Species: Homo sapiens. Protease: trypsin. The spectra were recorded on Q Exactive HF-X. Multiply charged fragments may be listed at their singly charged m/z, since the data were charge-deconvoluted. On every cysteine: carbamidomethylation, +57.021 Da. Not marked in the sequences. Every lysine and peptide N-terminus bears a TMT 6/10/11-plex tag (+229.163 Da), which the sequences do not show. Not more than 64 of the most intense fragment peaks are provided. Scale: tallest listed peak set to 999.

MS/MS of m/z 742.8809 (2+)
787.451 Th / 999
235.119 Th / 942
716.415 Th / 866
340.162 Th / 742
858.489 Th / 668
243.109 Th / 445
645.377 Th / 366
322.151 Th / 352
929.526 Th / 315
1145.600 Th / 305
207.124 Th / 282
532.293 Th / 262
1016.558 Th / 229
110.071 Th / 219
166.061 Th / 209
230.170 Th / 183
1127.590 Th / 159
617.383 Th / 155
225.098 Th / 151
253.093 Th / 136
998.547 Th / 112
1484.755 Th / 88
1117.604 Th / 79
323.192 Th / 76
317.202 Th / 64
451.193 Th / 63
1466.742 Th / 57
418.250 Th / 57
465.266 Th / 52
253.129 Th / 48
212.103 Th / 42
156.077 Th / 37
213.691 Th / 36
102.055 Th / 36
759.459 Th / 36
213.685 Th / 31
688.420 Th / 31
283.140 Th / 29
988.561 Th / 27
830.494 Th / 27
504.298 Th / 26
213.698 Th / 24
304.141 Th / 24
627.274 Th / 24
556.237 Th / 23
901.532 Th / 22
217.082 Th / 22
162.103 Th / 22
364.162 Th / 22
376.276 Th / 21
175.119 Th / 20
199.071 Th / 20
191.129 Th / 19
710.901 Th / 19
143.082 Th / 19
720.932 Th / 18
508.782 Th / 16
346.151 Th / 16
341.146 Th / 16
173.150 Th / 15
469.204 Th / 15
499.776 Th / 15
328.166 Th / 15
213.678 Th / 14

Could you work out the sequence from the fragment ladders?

Precursor: m/z 742.8809; charge: 2+; neutral mass: 1483.747 Da.

Series: y; read from: C-terminus; start: water plus a proton (19.018):
y2 243.109: +224.091 = possibly H + S
y3 340.162: +97.053 = P
y4 469.204: +129.042 = E
y5 556.237: +87.033 = S
y6 627.274: +71.037 = A
Whole peptide (MH+) minus the last y ion: 857.48 = residues left unassigned

The b series is read from the N-terminus and starts from a proton (1.007):
b1 317.202: +316.195 = S with the terminal +229.16
b2 418.250: +101.048 = T
b3 532.293: +114.043 = N
b4 645.377: +113.084 = L/I
b5 716.415: +71.038 = A
b6 787.451: +71.036 = A
b7 858.489: +71.038 = A
b8 929.526: +71.037 = A
b9 1016.558: +87.032 = S
b10 1145.600: +129.042 = E
Beyond the last b ion, up to the whole peptide (MH+, less water): 321.14 = residues left unassigned

These steps get as far as STNLAAAASEP<gap 224.091>, leaving the gaps open. Any L could be I.

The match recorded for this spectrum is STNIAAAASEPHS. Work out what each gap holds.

The gap of 224.091 is HS, calculated 224.091.
Whole peptide: calculated 1483.747 Da, measured 1483.747.

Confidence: 99%
Assigned peaks: 243.109 (y2), 340.162 (y3), 469.204 (y4), 556.237 (y5), 627.274 (y6), 317.202 (b1), 418.250 (b2), 532.293 (b3), 645.377 (b4), 716.415 (b5), 787.451 (b6), 858.489 (b7), 929.526 (b8), 1016.558 (b9), 1145.600 (b10), 225.098 (y2-H2O), 322.151 (y3-H2O), 451.193 (y4-H2O), 998.547 (b9-H2O), 1127.590 (b10-H2O), 504.298 (a3), 617.383 (a4), 688.420 (a5), 759.459 (a6), 830.494 (a7), 901.532 (a8), 988.561 (a9), 1117.604 (a10), 1484.755 (precursor), 143.082 (int AA), 199.071 (int SE-H2O), 207.124 (int PH-CO), 217.082 (int SE), 235.119 (int PH), 346.151 (int EPH-H2O), 364.162 (int EPH), 102.055 (E immonium), 110.071 (H immonium), 230.170 (whole tag)